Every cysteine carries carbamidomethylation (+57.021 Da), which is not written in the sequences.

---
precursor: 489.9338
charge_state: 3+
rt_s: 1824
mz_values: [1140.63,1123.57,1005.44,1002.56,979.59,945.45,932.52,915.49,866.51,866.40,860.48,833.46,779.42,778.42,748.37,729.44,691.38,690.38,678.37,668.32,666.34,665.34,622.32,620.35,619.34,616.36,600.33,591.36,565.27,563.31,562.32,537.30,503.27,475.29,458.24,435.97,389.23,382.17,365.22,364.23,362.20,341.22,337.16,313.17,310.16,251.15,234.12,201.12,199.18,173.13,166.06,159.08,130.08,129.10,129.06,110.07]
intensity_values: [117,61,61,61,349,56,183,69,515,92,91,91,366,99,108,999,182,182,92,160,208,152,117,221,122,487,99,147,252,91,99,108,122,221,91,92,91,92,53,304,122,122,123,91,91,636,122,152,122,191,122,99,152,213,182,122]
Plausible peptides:
  SLGAHAAGIAGSLTNK	0.99
Explained intensity: 19%
Bonds covered: 9 of 15
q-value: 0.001
Source protein: Lipoprotein lipase (LPL, A0A6D2WUG4)
Observed mass: 1466.780 Da
Stretches of unproven order: S1-L2, G3-H5, T14-K16
Peak labels: {"362.20": "y3", "475.29": "y4", "562.32": "y5", "619.34": "y6", "690.38": "y7", "860.48": "y9", "1002.56": "y11", "201.12": "b2", "665.34": "b8", "778.42": "b9", "129.10": "y1-H2O", "173.13": "a2", "110.07": "Imm-H"}

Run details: Species in the dataset: Pan troglodytes and Pongo pygmaeus. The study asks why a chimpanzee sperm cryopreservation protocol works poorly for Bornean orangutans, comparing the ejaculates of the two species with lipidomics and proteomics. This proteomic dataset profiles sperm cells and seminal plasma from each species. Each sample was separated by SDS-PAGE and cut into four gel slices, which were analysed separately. Conditions of this sample: material: seminal plasma. Digestion enzyme: trypsin. The mass spectrometer was Orbitrap Fusion.